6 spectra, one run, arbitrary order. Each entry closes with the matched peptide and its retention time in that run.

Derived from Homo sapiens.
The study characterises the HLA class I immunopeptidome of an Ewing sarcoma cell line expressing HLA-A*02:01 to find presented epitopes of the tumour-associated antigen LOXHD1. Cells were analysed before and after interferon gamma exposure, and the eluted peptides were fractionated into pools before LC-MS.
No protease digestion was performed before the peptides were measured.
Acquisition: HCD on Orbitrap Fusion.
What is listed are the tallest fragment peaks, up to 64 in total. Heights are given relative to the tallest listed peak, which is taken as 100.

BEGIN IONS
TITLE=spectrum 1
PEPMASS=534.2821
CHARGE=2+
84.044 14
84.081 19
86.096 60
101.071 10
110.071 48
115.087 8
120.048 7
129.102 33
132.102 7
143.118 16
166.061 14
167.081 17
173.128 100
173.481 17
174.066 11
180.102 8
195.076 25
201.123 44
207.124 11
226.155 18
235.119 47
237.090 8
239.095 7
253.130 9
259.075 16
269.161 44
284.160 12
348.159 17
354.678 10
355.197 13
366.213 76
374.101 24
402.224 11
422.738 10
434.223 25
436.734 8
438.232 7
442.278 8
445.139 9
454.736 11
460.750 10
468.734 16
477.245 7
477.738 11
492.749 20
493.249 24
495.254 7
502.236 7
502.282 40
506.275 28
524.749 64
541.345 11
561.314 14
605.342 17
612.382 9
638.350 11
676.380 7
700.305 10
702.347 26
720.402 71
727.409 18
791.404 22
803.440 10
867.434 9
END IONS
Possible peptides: {"SLM[+15.9949]PKEPHI": "confident"}
Fragment matches: [(84.044, "E-H2O immonium"), (84.081, "K-NH3 immonium"), (86.096, "L/I immonium"), (110.071, "H immonium"), (132.102, "y1"), (173.128, "a2"), (201.123, "b2"), (207.124, "int PH-CO"), (226.155, "int PK"), (235.119, "int PH"), (269.161, "y2"), (284.160, "b3-CH4SO"), (348.159, "b3"), (355.197, "int PKE"), (366.213, "y3"), (402.224, "y7-CH4SO 2+"), (434.223, "y7 2+"), (468.734, "b8 2+"), (477.245, "y4-H2O"), (495.254, "y4"), (502.236, "int M[+15.9949]PKE"), (502.282, "prec-CH4SO 2+"), (605.342, "y5-H2O"), (638.350, "b6-CH4SO"), (702.347, "b6"), (720.402, "y6"), (803.440, "y7-CH4SO"), (867.434, "y7")]
Elution time: 35.0 minutes

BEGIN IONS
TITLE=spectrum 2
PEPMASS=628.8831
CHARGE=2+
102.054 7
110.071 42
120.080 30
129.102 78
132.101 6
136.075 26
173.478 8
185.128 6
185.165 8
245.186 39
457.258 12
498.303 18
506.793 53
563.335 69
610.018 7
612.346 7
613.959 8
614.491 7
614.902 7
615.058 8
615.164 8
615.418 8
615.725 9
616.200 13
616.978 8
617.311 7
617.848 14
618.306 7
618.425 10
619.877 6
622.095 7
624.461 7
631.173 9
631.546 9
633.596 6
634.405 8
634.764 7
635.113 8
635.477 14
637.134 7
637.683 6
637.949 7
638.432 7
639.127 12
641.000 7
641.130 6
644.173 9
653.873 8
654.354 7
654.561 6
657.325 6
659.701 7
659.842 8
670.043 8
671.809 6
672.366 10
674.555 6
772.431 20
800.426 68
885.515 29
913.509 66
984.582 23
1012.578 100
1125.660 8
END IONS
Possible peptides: {"RLLDSSQIVII": "confident"}
Fragment matches: [(132.101, "y1"), (245.186, "y2"), (457.258, "b8 2+"), (498.303, "b4"), (506.793, "b9 2+"), (563.335, "b10 2+"), (619.877, "prec-H2O 2+"), (654.354, "b6-H2O"), (672.366, "b6"), (772.431, "a7"), (800.426, "b7"), (885.515, "a8"), (913.509, "b8"), (984.582, "a9"), (1012.578, "b9"), (1125.660, "b10")]
Elution time: 85.9 minutes

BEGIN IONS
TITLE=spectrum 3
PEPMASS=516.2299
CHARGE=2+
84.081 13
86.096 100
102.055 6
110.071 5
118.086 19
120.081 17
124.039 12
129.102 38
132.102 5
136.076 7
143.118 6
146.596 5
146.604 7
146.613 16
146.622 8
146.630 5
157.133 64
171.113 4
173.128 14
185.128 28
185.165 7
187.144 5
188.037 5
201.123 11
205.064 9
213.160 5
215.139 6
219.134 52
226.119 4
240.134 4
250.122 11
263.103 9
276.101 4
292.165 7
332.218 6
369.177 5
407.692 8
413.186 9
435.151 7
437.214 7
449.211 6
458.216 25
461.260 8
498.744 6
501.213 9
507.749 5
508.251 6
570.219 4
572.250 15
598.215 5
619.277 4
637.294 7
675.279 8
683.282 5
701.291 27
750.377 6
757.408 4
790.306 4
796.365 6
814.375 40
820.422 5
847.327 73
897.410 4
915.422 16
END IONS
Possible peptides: {"ALGDFDYKC": "confident"}
Fragment matches: [(84.081, "K-NH3 immonium"), (86.096, "L/I immonium"), (120.081, "F immonium"), (136.076, "Y immonium"), (157.133, "a2"), (185.128, "b2"), (250.122, "y2"), (413.186, "y3"), (435.151, "int GDFD"), (619.277, "b6"), (675.279, "y5"), (790.306, "y6"), (847.327, "y7")]
Probable second peptide in the scan: GM[+15.9949]AGPAAEITV (2+, m/z 516.76): y1 118.086, b2 205.064, y2 219.134, b3 276.101, y3 332.218, y4 461.260, b6 501.213, b7 572.250, b8 701.291, y8 757.408, b9 814.375, b10 915.422
Elution time: 60.7 minutes

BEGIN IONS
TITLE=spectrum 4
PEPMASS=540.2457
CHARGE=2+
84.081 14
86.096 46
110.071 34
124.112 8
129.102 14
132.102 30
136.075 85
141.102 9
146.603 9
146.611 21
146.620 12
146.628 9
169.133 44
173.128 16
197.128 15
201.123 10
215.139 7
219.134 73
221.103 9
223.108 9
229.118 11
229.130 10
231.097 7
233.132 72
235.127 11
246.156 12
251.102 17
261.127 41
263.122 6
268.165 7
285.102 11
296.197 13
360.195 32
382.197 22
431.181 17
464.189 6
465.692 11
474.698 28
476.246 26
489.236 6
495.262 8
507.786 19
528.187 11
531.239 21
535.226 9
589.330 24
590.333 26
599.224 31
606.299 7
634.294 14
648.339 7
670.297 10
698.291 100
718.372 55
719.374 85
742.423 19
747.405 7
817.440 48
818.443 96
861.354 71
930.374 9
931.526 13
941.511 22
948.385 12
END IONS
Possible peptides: {"HM[+15.9949]QDAVYSL": "confident"}
Fragment matches: [(86.096, "L/I immonium"), (110.071, "H immonium"), (132.102, "y1"), (136.075, "Y immonium"), (201.123, "y2-H2O"), (219.134, "y2"), (221.103, "b2-CH4SO"), (285.102, "b2"), (382.197, "y3"), (431.181, "b7 2+"), (464.189, "b4-CH4SO"), (465.692, "b8-H2O 2+"), (474.698, "b8 2+"), (528.187, "b4"), (531.239, "prec-H2O 2+"), (535.226, "b5-CH4SO"), (599.224, "b5"), (634.294, "b6-CH4SO"), (670.297, "a6"), (698.291, "b6"), (861.354, "b7"), (930.374, "b8-H2O"), (948.385, "b8")]
Probable second peptide in the scan: M[+15.9949]LVEITERA (2+, m/z 539.28): y2 246.156, b2 261.127, b3 360.195, y4 476.246, b4 489.236, y5 589.330, y6 718.372, y7 817.440
Elution time: 46.8 minutes

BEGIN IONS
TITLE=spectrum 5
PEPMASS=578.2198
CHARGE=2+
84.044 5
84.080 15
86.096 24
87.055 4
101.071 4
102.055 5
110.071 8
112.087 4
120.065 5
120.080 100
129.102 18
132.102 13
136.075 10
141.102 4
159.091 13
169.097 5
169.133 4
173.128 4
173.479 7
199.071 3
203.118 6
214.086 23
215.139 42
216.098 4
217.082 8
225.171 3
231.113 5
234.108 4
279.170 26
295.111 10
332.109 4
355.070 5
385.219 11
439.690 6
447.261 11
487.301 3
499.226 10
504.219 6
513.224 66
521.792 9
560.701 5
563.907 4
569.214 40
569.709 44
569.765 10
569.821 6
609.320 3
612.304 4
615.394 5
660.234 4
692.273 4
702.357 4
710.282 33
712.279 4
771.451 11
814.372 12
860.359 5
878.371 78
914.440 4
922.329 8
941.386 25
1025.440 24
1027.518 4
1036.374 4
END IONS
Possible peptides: {"FM[+15.9949]YDSFDNT": "confident"}
Fragment matches: [(87.055, "N immonium"), (102.055, "y1-H2O"), (120.065, "y1"), (120.080, "F immonium"), (136.075, "Y immonium"), (216.098, "y2-H2O"), (217.082, "y2-NH3"), (231.113, "b2-CH4SO"), (234.108, "y2"), (295.111, "b2"), (332.109, "y3-NH3"), (569.214, "prec-H2O 2+"), (569.709, "prec-NH3 2+"), (660.234, "b5"), (922.329, "b7"), (1036.374, "b8")]
Elution time: 66.2 minutes

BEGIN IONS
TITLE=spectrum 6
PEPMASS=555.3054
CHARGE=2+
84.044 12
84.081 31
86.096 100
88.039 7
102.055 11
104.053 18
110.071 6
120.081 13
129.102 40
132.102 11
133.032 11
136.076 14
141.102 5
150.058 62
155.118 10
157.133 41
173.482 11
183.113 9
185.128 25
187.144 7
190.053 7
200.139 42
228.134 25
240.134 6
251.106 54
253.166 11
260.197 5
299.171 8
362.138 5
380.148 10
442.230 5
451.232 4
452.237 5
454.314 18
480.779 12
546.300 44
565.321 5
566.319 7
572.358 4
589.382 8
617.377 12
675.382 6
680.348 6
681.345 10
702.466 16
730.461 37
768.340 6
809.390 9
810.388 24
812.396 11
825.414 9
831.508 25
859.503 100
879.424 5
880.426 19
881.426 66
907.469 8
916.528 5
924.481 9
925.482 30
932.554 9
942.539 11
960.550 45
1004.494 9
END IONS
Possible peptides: {"ALIRYLETM": "confident"}
Fragment matches: [(84.044, "E-H2O immonium"), (86.096, "L/I immonium"), (102.055, "E immonium"), (104.053, "M immonium"), (136.076, "Y immonium"), (150.058, "y1"), (157.133, "a2"), (185.128, "b2"), (251.106, "y2"), (362.138, "y3-H2O"), (380.148, "y3"), (454.314, "b4"), (480.779, "b8 2+"), (546.300, "prec-H2O 2+"), (589.382, "a5"), (617.377, "b5"), (702.466, "a6"), (730.461, "b6"), (812.396, "y6"), (831.508, "a7"), (859.503, "b7"), (907.469, "y7-H2O"), (925.482, "y7"), (932.554, "a8"), (942.539, "b8-H2O"), (960.550, "b8")]
Elution time: 78.2 minutes